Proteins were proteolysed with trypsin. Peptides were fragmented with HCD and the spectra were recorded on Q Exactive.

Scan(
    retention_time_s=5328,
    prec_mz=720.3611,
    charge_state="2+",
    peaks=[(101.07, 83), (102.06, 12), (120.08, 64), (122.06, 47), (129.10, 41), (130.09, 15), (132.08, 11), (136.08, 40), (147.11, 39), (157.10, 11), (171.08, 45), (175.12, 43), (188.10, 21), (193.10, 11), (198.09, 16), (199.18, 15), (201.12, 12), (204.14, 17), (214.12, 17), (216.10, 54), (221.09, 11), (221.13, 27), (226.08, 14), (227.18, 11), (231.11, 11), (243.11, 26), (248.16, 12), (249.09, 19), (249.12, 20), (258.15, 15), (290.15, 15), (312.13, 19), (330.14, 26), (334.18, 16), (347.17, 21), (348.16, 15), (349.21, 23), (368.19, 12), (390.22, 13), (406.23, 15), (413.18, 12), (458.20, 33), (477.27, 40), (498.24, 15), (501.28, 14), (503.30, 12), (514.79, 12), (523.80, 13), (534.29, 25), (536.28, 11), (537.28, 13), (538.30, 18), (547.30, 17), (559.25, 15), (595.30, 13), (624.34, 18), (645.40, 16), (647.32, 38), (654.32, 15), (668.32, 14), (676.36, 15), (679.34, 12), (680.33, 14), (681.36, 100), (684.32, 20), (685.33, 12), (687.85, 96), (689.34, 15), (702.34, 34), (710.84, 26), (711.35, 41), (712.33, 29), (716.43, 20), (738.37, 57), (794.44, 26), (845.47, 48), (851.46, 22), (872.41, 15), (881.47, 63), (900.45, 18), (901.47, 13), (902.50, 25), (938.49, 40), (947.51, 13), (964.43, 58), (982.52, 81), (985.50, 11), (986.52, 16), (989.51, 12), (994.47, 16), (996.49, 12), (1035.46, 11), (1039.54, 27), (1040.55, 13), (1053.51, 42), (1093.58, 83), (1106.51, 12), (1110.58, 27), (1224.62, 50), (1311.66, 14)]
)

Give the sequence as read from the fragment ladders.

Neutral mass 1438.708 Da (precursor m/z 720.3611, 2+).

Series: y; read from: C-terminus; start: water plus a proton (19.018):
y1 147.11: +128.09 = K
y2 248.16: +101.05 = T
y3 349.21: +101.05 = T
y? 477.27: +128.06 = tentatively Q, or A + G, order unknown
y? 624.34: +147.07 = F
y? 681.36: +57.02 = G
y? 794.44: +113.08 = L/I
y? 881.47: +87.03 = S
y? 982.52: +101.05 = T
y? 1110.58: +128.06 = Q
y? 1224.62: +114.04 = N
y? 1311.66: +87.04 = S
Step from the last y ion to MH+: 128.05 = A with the terminal +57.02

b ladder as read from the N-terminus, with a proton (1.007) as the base:
b2 216.10: +215.09 = tentatively N + T, or Q + S, order unknown
b3 330.14: +114.04 = N
b4 458.20: +128.06 = Q
b5 559.25: +101.05 = T

That gives [+57.0215]-ASNQTSLGF[gap 128.06]TTK; these steps do not settle the rest. L = Leu or Ile.

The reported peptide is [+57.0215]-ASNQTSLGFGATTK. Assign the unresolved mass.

Gap 128.06 -> GA (128.059)
Peptide mass: 1438.705 Da (calculated).

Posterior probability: 0.85
Peak labels: 147.11 is y1; 248.16 is y2; 349.21 is y3; 477.27 is y5; 624.34 is y6; 681.36 is y7; 794.44 is y8; 881.47 is y9; 982.52 is y10; 1110.58 is y11; 1224.62 is y12; 1311.66 is y13; 216.10 is b2; 330.14 is b3; 458.20 is b4; 559.25 is b5; 129.10 is y1-H2O; 130.09 is y1-NH3; 647.32 is y13-H2O++; 198.09 is b2-H2O; 312.13 is b3-H2O; 101.07 is a1; 188.10 is a2; 711.35 is precursor-H2O++; 258.15 is internal-SLG; 120.08 is imm. F